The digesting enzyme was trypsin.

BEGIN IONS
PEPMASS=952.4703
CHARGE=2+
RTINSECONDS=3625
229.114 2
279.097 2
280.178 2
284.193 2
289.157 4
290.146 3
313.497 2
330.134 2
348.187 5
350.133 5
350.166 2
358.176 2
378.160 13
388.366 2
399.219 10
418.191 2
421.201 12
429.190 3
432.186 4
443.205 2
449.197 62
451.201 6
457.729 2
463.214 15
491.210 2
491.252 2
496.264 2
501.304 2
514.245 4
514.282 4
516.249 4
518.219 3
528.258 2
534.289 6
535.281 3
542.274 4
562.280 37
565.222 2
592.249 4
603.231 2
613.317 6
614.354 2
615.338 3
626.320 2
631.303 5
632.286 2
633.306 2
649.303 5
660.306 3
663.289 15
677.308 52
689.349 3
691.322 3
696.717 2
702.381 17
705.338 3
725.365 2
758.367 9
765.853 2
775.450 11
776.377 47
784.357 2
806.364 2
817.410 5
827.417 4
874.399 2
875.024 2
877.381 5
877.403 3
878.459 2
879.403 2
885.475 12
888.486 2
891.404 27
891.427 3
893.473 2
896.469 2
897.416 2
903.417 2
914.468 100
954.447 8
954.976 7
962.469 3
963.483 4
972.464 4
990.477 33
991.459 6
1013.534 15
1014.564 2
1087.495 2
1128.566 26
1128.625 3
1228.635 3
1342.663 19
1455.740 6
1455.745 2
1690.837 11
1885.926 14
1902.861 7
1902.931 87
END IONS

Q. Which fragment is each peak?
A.
279.097,int DY
289.157,y(2)
348.187,int YAI
350.133,int DYA
350.166,a(3)
378.160,b(3)
399.219,int AIDV
449.197,b(4)
457.729,y(8)²⁺
463.214,int DYAI
501.304,y(4)
534.289,a(5)
562.280,b(5)
677.308,b(6)
702.381,y(6)
758.367,b(7)-H2O
776.377,b(7)
817.410,y(7)
891.404,b(8)
896.469,y(8)-H2O
914.468,y(8)
972.464,b(9)-H2O
990.477,b(9)
1013.534,y(9)
1128.566,y(10)
1342.663,y(12)
1455.745,y(13)

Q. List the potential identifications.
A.
1) VDYAIDVDVPDSNIVNR | secure, 99%

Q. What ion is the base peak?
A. Identity of m/z 914.468: y(8) - the last 8 residues (PDSNIVNR), charge 1+.

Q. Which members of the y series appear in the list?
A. y2, y4, y6, y7, y8, y9, y10, y12 and y13.